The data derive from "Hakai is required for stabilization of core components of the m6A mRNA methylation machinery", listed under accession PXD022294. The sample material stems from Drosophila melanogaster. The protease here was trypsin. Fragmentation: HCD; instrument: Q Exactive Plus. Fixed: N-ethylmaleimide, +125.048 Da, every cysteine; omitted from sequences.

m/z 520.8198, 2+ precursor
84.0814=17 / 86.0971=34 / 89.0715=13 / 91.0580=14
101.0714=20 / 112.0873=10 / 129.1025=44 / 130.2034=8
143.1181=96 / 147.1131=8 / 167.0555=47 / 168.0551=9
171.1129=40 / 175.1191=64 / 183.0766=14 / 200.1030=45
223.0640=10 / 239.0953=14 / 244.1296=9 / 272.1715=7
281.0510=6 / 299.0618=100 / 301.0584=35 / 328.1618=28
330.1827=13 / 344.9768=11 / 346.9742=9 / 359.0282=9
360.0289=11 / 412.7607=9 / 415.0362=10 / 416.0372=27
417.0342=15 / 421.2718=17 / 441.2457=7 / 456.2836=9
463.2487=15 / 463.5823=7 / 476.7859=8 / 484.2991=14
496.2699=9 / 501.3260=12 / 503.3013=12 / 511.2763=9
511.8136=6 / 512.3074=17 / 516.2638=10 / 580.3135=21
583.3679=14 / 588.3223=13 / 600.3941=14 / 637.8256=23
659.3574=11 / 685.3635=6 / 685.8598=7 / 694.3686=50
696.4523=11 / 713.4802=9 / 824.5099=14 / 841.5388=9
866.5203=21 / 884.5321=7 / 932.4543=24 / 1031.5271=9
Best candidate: AQQLVAVRR 99%
Modifications: none
Formula: C44H81N17O12
Precursor error: -0.0 ppm
Intensity explained: 33%
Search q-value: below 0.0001
Precursor neutral mass: 1039.625 Da
Peak annotations: [(175.1191, "y1"), (501.3260, "y4"), (600.3941, "y5"), (713.4802, "y6"), (841.5388, "y7"), (421.2718, "y7(2+)"), (200.1030, "b2"), (328.1618, "b3"), (441.2457, "b4"), (866.5203, "b8"), (484.2991, "y4-NH3"), (583.3679, "y5-NH3"), (696.4523, "y6-NH3"), (824.5099, "y7-NH3"), (412.7607, "y7-NH3(2+)"), (476.7859, "y8-NH3(2+)"), (183.0766, "b2-NH3"), (511.8136, "precursor-H2O(2+)"), (512.3074, "precursor-NH3(2+)"), (86.0971, "immonium L/I"), (101.0714, "immonium Q"), (112.0873, "immonium R-NH3")]